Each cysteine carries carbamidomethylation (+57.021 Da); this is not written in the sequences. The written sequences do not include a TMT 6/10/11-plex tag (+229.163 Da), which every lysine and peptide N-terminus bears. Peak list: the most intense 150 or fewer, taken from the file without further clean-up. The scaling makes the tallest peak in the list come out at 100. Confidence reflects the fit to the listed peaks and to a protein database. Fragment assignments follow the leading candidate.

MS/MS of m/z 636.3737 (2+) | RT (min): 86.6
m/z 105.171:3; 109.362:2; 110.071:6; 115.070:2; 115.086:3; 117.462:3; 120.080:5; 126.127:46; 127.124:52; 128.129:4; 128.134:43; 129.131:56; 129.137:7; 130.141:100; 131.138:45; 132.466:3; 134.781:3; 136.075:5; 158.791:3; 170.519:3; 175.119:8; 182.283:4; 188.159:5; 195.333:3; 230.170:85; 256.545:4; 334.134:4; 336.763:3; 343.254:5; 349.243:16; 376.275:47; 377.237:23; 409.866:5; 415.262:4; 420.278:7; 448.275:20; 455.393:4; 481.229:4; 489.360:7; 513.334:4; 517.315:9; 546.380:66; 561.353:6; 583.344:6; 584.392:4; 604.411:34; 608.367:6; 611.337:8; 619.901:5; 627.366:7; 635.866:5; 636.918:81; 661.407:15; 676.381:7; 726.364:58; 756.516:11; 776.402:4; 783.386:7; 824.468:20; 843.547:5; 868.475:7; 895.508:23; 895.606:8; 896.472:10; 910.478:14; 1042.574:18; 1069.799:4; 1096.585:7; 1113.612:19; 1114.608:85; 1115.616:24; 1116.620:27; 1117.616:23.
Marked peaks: 130.141 = reporter ion, 230.170 = whole tag, 546.380 = y3, 726.364 = b4, 129.131 = reporter ion, 127.124 = reporter ion, 376.275 = y1, 126.127 = reporter ion, 131.138 = reporter ion, 128.134 = reporter ion, 895.508 = y6, 377.237 = b1, 824.468 = y5, 448.275 = b2, 349.243 = a1, 661.407 = y4, 896.472 = b6, 611.337 = b3, 783.386 = b5, 420.278 = a2, 627.366 = parent-H2O²⁺, 489.360 = y2, 129.137 = reporter ion, 868.475 = a6, 583.344 = a3, 136.075 = Imm-Y, 120.080 = Imm-F, 128.129 = reporter ion
ID: FAYDGLK (confidence 0.99)
Chemical formula: C55[13C]8H96N10[15N]2O15
Precursor mass error: +0.1 ppm
Explained intensity: 62%
Cleavages seen: 6 of 6
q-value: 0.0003
Protein: NADH-ubiquinone oxidoreductase 75 kDa subunit, mitochondrial (NDUFS1, A0ABI7ZB33)
Species: Felis catus
Measured neutral mass: 1270.733 Da
Order not shown by the fragments: none

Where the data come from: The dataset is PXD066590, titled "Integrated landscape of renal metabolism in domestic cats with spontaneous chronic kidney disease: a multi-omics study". This sample is of Felis catus origin. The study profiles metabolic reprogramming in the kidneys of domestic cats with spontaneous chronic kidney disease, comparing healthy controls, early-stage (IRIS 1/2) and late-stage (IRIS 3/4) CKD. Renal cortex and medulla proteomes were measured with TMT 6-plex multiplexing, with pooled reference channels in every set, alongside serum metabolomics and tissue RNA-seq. Recorded for this sample: material: kidney medulla. Proteins were digested with trypsin. The instrument in this experiment was Orbitrap Fusion Lumos.